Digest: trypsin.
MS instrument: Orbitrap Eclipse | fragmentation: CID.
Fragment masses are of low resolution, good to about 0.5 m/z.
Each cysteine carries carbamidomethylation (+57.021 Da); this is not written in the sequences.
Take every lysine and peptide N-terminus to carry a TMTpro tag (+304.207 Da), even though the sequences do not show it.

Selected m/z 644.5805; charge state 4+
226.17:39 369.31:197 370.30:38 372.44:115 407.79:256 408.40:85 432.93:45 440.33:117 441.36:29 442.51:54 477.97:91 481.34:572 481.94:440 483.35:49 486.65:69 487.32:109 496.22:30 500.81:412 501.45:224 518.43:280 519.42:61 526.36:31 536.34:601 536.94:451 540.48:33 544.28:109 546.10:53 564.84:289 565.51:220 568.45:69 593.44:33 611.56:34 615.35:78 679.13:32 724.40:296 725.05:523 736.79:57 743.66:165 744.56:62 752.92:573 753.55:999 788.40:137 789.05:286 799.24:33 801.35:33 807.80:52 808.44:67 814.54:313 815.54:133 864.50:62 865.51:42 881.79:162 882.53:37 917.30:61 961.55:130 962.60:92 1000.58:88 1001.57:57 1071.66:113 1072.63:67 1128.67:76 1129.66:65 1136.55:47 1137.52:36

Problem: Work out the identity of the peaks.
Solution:
- 536.34: b8 2+
- 752.92: y14 2+
- 481.34: y9 2+
- 500.81: b7 2+
- 814.54: b6
- 724.40: y13 2+
- 564.84: b9 2+
- 518.43: b3
- 407.79: b6 2+
- 369.31: y3
- 743.66: b12 2+
- 881.79: y16 2+
- 788.40: y15 2+
- 815.54: b6 13C
- 961.55: y9
- 440.33: y4
- 372.44: b5 2+
- 1071.66: b8
- 962.60: y9 13C
- 1000.58: b7
- 615.35: b4
- 1128.67: b9
- 568.45: y5
- 1129.66: b9 13C
- 864.50: y8
- 519.42: b3 13C
- 1001.57: b7 13C
- 432.93: y8 2+
- 865.51: y8 13C
- 370.30: y3 13C
- 679.13: b11 2+
- 441.36: y4 13C

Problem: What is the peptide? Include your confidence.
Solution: AAAPQAWAGPMEEPPQAQAPPR
Probability correct: 0.99